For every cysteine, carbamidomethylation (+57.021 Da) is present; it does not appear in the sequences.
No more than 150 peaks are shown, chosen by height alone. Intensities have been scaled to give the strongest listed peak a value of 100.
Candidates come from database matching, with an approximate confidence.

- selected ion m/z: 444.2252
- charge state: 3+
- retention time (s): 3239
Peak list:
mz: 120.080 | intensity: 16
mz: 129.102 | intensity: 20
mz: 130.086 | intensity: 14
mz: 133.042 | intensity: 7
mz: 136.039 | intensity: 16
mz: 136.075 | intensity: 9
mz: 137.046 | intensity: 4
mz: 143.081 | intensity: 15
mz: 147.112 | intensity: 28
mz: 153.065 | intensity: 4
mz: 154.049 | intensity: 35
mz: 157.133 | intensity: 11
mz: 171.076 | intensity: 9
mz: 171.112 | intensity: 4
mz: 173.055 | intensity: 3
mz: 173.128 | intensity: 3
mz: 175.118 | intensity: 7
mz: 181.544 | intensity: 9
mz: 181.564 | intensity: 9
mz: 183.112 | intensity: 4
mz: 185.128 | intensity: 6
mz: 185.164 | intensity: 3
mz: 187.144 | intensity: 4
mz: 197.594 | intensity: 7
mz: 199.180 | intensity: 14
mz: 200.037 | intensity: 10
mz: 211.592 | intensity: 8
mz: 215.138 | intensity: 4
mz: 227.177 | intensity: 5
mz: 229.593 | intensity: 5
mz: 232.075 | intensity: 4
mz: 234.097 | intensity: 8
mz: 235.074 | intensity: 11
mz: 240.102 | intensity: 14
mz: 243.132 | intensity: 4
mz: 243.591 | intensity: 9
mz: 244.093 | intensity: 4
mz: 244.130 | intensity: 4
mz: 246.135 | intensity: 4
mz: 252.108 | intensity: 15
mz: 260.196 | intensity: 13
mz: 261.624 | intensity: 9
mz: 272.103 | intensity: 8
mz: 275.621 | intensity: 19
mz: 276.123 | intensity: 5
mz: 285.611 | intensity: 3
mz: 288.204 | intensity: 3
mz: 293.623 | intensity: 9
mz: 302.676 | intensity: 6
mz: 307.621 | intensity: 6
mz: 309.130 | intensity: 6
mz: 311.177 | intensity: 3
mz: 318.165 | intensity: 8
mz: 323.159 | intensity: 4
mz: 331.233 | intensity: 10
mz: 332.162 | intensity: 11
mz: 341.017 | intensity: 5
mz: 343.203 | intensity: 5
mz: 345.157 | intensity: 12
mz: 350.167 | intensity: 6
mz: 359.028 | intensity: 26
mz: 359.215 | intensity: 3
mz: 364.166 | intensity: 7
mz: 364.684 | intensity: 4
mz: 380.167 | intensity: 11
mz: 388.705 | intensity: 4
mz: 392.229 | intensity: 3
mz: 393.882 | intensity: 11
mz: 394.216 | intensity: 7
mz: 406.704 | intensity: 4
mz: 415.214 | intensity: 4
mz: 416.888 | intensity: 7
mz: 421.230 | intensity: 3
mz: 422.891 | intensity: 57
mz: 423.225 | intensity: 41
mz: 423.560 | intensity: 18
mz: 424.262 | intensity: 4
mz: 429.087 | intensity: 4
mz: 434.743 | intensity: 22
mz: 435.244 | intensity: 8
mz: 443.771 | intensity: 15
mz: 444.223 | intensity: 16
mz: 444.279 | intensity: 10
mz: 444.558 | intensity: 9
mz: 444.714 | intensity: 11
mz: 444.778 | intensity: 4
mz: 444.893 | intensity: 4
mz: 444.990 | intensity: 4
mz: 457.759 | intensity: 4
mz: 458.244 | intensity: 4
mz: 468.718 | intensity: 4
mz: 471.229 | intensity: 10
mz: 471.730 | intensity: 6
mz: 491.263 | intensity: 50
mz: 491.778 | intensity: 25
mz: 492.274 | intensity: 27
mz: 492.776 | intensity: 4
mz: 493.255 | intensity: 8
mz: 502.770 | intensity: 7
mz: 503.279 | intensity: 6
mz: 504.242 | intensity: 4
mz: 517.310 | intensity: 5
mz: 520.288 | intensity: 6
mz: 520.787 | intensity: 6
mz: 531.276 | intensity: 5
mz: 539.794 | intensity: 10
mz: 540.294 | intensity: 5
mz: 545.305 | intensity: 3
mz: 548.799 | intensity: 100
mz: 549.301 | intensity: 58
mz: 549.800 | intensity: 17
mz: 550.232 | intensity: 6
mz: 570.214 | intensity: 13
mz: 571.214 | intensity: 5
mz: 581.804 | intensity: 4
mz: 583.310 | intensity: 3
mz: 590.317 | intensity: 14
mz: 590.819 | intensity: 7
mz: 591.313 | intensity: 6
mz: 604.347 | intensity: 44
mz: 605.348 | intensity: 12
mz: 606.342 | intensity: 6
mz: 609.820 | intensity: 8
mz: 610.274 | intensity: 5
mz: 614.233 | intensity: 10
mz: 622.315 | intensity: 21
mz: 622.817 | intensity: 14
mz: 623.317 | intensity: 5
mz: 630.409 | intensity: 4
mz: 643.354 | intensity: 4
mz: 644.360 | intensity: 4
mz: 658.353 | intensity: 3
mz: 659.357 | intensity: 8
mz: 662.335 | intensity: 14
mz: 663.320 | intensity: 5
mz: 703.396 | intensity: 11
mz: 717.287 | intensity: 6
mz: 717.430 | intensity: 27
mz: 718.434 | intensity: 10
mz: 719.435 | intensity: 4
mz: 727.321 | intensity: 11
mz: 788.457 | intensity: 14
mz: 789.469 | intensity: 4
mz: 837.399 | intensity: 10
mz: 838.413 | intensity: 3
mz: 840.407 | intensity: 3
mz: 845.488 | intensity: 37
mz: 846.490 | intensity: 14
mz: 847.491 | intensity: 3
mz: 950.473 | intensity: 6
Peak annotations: 147.112: y1 +K; 260.196: y2 +L; 331.233: y3 +A; 491.263: y4 +C; 246.135: y4++; 604.347: y5 +I; 302.676: y5++; 717.430: y6 +L; 359.215: y6++; 845.488: y8 +GA; 491.778: y9++ +H; 520.288: y10++ +G; 548.799: y11++ +G; 622.315: y12++ +M(+15.99); 415.214: y12+++; 235.074: b2 +SM(+15.99); 243.591: b5++ +GGH; 272.103: b6++ +G; 614.233: b7 +A; 307.621: b7++; 727.321: b8 +L; 364.166: b8++; 840.407: b9 +I; 129.102: y1-H2O; 130.086: y1-NH3; 590.317: y12-CH4SO++; 171.076: b2-CH4SO; 550.232: b7-CH4SO; 663.320: b8-CH4SO; 422.891: prec-CH4SO+++; 444.223: prec+++; 252.108: internal-GGH; 309.130: internal-GGHG; 345.157: internal-ICA; 458.244: internal-ALIC; 133.042: imm. C(cam); 244.093: b5++ isotope; 423.225: prec-CH4SO+++ isotope; 423.560: prec-CH4SO+++ 2nd isotope; 444.558: prec+++ isotope; 444.893: prec+++ 2nd isotope; 520.787: y10++ isotope; 549.301: y11++ isotope; 549.800: y11++ 2nd isotope; 590.819: y12-CH4SO++ isotope; 605.348: y5 isotope; 622.817: y12++ isotope; 623.317: y12++ 2nd isotope; 718.434: y6 isotope; 719.435: y6 2nd isotope; 846.490: y8 isotope; 847.491: y8 2nd isotope
Possible peptides: {"SM(+15.99)GGHGALICALK": "99%"}
Mods: oxidation on M2
Chemical formula: C55H95N17O17S2
Precursor mass error: +0.3 ppm
Matched intensity: 53%
Cleavages seen: 12 of 12
From protein: S-formylglutathione hydrolase (Esd, Q9R0P3)
Position in protein: 149-161
Protein's organism: Mus musculus
Neutral mass: 1329.654 Da
Cleavage: one end was not made by the enzyme

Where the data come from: Organism: Mus musculus. Immortalized mouse bone-marrow-derived macrophages were stimulated with hexa-acylated Kdo2-lipid A or tetra-acylated lipid IVa extracellularly, by transfection, or by Pam3CSK4 priming followed by transfection (non-canonical inflammasome stimulation), and profiled by label-free proteomics. These runs are a pilot comparing acyloxyacyl hydrolase (AOAH) knockout and wild-type macrophages under double stimulation with Kdo2-lipid A. The digesting enzyme was trypsin. Mass spectrometer LTQ Orbitrap Elite, fragmentation HCD.